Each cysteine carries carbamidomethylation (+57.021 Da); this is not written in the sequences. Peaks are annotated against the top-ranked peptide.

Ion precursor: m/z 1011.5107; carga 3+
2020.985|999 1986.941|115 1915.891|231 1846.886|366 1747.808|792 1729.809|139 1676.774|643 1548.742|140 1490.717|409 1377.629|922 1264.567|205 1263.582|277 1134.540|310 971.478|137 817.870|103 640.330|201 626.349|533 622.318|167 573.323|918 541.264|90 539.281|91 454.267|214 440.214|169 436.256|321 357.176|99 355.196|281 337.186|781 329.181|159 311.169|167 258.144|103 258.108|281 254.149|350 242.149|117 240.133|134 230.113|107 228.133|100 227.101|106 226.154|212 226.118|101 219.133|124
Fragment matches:
y2 +VT: 219.133
y6: 573.323
b8: 971.478
b9 +Y: 1134.540
b10 +E: 1263.582
b12 +GG: 1377.629
b13 +I: 1490.717
b15 +GE: 1676.774
b16 +A: 1747.808
b17 +V: 1846.886
b16-18: 1729.809
b18-18: 1915.891
b19-18: 1986.941
int(EP): 227.101
int(GGI): 228.133
int(SAA): 230.113
int(AVS-18): 240.133
int(AAV): 242.149
int(PGV): 254.149
int(GEA): 258.108
int(AVS): 258.144
int(AVSA): 329.181
int(PGVT): 355.196
int(EGGI): 357.176
int(PGVTV): 454.267
b10+i: 1264.567
Peptide: ILTVEDHYYEGGIGEAVSAAVVGEPGVTVT
Match probability: 0.90
Also possible: n/a
Formula: C135H210N32O47 | Theoretical neutral mass: 3031.5026 Da | Precursor error: +2.5 ppm | Intensity explained: 65% | From protein: Transketolase (Tkt, P40142) | Residues: 556-585 | Measured neutral mass: 3031.510 Da | Residues the ladder does not order: I1-Y8, G14-E15, S18-E24, P25-T28, V29-T30

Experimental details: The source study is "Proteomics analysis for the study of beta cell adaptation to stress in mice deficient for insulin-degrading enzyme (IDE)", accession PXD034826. The biological source of the sample is Mus musculus. Sample details: strain: NOD; material: pancreatic islets. Protein cleavage by trypsin. MS/MS acquired on timsTOF. Processing: isotope clusters collapsed and converted to charge 1; other peaks left as measured.